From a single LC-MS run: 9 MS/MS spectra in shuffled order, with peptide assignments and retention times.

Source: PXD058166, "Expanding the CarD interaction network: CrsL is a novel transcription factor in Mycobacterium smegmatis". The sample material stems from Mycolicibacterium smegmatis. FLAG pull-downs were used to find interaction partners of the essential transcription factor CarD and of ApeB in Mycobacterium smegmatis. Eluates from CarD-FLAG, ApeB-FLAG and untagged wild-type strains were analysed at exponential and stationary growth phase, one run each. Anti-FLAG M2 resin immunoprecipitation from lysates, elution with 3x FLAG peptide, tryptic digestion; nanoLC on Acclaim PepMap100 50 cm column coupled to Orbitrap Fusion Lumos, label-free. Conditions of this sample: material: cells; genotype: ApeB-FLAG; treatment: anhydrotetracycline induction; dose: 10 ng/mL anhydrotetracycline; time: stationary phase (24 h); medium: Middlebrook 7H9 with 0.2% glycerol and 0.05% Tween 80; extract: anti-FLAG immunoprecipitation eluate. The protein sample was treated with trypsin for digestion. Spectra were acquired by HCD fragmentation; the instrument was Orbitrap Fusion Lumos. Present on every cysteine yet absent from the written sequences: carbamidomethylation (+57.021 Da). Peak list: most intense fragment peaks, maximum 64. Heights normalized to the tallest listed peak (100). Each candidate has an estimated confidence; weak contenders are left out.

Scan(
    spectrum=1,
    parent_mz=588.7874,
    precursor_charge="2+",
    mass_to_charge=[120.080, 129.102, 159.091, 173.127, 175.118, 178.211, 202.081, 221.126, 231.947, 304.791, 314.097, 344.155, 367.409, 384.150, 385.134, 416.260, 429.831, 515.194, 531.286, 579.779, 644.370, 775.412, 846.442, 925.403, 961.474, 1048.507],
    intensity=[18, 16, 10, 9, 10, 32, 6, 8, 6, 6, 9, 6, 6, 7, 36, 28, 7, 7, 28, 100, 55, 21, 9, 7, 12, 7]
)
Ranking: {"QSDAMLDGLAR": 0.99}
Peaks accounted for:
  175.118 y1
  416.260 y4
  531.286 y5
  644.370 y6
  775.412 y7
  846.442 y8
  961.474 y9
  1048.507 y10
  314.097 b3-NH3
  384.150 b4-H2O
  385.134 b4-NH3
  515.194 b5-H2O
  579.779 p-H2O++
Elution time: 34.9 minutes

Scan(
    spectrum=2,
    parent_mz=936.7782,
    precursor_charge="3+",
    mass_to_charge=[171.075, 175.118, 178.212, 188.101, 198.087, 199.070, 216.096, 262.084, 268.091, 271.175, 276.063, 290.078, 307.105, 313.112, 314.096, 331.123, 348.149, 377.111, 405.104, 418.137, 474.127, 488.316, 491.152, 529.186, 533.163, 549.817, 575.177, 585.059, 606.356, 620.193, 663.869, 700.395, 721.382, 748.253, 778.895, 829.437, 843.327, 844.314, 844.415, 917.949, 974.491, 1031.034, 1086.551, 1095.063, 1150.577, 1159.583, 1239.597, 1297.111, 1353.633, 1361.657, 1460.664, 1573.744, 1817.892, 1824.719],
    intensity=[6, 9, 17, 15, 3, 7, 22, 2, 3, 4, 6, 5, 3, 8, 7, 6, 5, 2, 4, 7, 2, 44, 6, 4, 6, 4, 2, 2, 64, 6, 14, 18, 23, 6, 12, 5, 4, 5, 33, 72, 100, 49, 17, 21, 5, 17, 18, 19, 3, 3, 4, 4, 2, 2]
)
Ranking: {"NTDCEQILFMDDDIRIEPDSILR": 0.99}
Peaks accounted for:
  175.118 y1
  488.316 y4
  700.395 y6
  829.437 y7
  549.817 y9++
  606.356 y10++
  663.869 y11++
  721.382 y12++
  778.895 y13++
  844.415 y14++
  917.949 y15++
  974.491 y16++
  1031.034 y17++
  1095.063 y18++
  1159.583 y19++
  1239.597 y20++
  1297.111 y21++
  216.096 b2
  331.123 b3
  491.152 b4
  620.193 b5
  748.253 b6
  271.175 y2-NH3
  1086.551 y18-NH3++
  1150.577 y19-H2O++
  198.087 b2-H2O
  199.070 b2-NH3
  313.112 b3-H2O
  314.096 b3-NH3
  474.127 b4-NH3
  843.327 b7-H2O
  844.314 b7-NH3
  188.101 a2
  262.084 internal CE-CO
  276.063 internal DC
  290.078 internal CE
  377.111 internal TDC
  405.104 internal DCE
  418.137 internal CEQ
  533.163 internal DCEQ
Elution time: 64.3 minutes

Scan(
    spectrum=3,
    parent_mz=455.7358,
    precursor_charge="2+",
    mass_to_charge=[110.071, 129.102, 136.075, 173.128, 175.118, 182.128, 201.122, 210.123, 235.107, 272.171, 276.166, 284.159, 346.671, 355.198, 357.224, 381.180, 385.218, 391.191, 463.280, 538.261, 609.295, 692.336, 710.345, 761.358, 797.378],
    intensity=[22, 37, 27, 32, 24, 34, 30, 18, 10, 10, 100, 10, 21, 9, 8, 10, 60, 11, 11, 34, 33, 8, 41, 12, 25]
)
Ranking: {"LSTAFDTR": 0.99}
Peaks accounted for:
  175.118 y1
  276.166 y2
  391.191 y3
  538.261 y4
  609.295 y5
  710.345 y6
  797.378 y7
  201.122 b2
  692.336 y6-H2O
  346.671 y6-H2O++
  284.159 b3-H2O
  355.198 b4-H2O
  173.128 a2
Elution time: 23.3 minutes

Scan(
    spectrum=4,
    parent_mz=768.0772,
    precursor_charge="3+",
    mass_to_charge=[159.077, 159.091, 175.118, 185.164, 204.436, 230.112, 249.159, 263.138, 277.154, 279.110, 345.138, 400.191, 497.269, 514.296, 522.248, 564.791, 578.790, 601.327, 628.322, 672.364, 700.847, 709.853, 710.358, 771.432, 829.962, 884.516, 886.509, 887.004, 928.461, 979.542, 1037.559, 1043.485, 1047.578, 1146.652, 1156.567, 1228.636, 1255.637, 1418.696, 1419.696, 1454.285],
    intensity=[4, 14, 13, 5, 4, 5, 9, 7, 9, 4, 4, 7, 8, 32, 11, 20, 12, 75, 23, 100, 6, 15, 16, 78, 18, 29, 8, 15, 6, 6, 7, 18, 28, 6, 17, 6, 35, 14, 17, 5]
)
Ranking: {"SAADWLAGRDIVYLVASPLER": 0.99}
Peaks accounted for:
  175.118 y1
  514.296 y4
  601.327 y5
  672.364 y6
  771.432 y7
  884.516 y8
  1047.578 y9
  1146.652 y10
  829.962 y15++
  886.509 y16++
  979.542 y17++
  159.077 b2
  230.112 b3
  345.138 b4
  928.461 b9
  1043.485 b10
  522.248 b10++
  1156.567 b11
  578.790 b11++
  1255.637 b12
  628.322 b12++
  1418.696 b13
  709.853 b13++
  497.269 y4-NH3
  700.847 b13-H2O++
  249.159 internal YL-CO
  263.138 internal VY
  277.154 internal YL
  400.191 internal AGRD
  159.091 W immonium
  710.358 b13++ iso1
  887.004 y16++ iso1
  1419.696 b13 iso1
Elution time: 70.1 minutes

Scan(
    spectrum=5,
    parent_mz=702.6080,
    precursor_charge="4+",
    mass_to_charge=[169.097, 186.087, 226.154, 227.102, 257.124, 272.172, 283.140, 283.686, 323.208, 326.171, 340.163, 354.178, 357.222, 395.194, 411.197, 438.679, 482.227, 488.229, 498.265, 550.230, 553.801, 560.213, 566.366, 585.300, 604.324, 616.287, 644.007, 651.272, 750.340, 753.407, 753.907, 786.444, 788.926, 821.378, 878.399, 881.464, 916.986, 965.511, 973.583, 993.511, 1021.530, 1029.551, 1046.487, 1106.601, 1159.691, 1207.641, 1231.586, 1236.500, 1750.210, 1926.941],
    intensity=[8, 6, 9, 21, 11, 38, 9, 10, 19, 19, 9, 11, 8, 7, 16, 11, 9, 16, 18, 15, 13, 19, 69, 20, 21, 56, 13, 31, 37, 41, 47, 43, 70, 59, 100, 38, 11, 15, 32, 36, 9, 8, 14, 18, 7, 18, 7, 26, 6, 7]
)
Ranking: {"DRYDTVAGPANAAANLTLGLTHSPEPR": 0.99}
Peaks accounted for:
  272.172 y2
  498.265 y4
  585.300 y5
  993.511 y9
  1106.601 y10
  553.801 y10++
  1207.641 y11
  604.324 y11++
  753.407 y14++
  788.926 y15++
  881.464 y17++
  916.986 y18++
  965.511 y19++
  644.007 y19+++
  550.230 b4
  651.272 b5
  750.340 b6
  821.378 b7
  411.197 b7++
  878.399 b8
  488.229 b9++
  1046.487 b10
  616.287 b12++
  169.097 internal PA
  186.087 internal AN
  227.102 internal PE
  257.124 internal ANA
  283.140 internal PAN
  340.163 internal GPAN
  354.178 internal PANA
  753.907 y14++ iso1
Elution time: 47.5 minutes

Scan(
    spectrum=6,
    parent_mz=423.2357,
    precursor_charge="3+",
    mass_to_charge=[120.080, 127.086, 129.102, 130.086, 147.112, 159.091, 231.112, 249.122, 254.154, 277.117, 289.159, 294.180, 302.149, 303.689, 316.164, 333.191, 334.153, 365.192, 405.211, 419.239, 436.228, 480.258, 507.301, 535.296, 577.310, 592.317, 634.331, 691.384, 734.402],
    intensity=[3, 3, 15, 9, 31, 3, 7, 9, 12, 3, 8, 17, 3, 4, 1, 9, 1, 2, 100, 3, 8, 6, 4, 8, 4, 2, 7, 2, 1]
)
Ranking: {"GGLHAVVGPFWK": 0.99}
Peaks accounted for:
  147.112 y1
  333.191 y2
  480.258 y3
  577.310 y4
  289.159 y4++
  634.331 y5
  365.192 b4
  436.228 b5
  535.296 b6
  691.384 b8
  129.102 y1-H2O
  130.086 y1-NH3
  316.164 y2-NH3
  507.301 a6
  302.149 internal GPF
  120.080 F immonium
  159.091 W immonium
Elution time: 41.2 minutes

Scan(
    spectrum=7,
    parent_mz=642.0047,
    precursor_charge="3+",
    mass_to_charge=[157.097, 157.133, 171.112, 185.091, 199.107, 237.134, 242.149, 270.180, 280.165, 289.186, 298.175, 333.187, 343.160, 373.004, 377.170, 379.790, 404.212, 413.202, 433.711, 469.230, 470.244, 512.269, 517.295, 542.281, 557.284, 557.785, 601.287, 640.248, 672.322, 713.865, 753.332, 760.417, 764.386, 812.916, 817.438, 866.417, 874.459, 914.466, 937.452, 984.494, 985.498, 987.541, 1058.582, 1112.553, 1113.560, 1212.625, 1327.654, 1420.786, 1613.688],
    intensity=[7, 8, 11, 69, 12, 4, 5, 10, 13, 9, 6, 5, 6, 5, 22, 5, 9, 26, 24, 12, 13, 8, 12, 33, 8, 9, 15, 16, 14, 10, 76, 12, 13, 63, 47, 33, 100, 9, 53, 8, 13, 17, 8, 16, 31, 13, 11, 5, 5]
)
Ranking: {"AHGCDVLIALGGGSVIDAAK": 0.99}
Peaks accounted for:
  289.186 y3
  404.212 y4
  517.295 y5
  760.417 y8
  817.438 y9
  874.459 y10
  987.541 y11
  1058.582 y12
  640.248 b6
  753.332 b7
  377.170 b7++
  866.417 b8
  433.711 b8++
  937.452 b9
  469.230 b9++
  171.112 internal LG
  242.149 internal ALG
Elution time: 48.0 minutes

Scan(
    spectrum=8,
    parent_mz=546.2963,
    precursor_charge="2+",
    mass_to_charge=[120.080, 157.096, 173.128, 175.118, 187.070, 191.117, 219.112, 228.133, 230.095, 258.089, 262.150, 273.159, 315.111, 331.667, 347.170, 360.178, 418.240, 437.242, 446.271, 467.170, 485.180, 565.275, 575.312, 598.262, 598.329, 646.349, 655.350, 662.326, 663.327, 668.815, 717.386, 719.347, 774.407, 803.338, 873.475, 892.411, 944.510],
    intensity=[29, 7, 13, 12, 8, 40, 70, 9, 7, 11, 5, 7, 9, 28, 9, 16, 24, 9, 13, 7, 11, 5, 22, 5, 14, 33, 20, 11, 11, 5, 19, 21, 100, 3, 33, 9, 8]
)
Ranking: {"FAVGAAEAISR": 0.99}
Peaks accounted for:
  175.118 y1
  262.150 y2
  446.271 y4
  575.312 y5
  646.349 y6
  717.386 y7
  774.407 y8
  873.475 y9
  437.242 y9++
  944.510 y10
  219.112 b2
  191.117 a2
  157.096 internal VG
  228.133 internal AVG
  120.080 F immonium
Probably mixed in: ADLPCGSTIGPM[Oxidation]TAAR, charge 3, m/z 545.26; its peaks: b2 187.070, y4 418.240, y5 565.275, y6 662.326, y7 719.347
Elution time: 31.6 minutes

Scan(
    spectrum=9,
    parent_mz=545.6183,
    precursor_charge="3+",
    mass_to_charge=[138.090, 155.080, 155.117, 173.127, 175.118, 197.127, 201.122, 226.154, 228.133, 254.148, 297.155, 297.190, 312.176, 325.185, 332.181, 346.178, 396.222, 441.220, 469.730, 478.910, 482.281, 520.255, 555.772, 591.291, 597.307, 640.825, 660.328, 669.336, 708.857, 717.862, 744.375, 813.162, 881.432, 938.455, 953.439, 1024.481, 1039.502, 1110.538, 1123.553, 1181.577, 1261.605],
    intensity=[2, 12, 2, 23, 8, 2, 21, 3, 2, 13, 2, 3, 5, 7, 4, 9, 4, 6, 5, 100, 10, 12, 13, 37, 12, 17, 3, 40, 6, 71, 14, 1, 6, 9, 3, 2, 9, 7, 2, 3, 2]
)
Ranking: {"VTPGVAATGHFDAVHR": 0.99}
Peaks accounted for:
  175.118 y1
  312.176 y2
  482.281 y4
  597.307 y5
  744.375 y6
  881.432 y7
  441.220 y7++
  938.455 y8
  469.730 y8++
  1039.502 y9
  520.255 y9++
  1110.538 y10
  555.772 y10++
  1181.577 y11
  591.291 y11++
  640.825 y12++
  669.336 y13++
  717.862 y14++
  478.910 y14+++
  201.122 b2
  660.328 y13-H2O++
  708.857 y14-H2O++
  173.127 a2
  155.080 internal PG
  228.133 internal GVA
  254.148 internal PGV
  325.185 internal PGVA
  396.222 internal PGVAA
Elution time: 21.0 minutes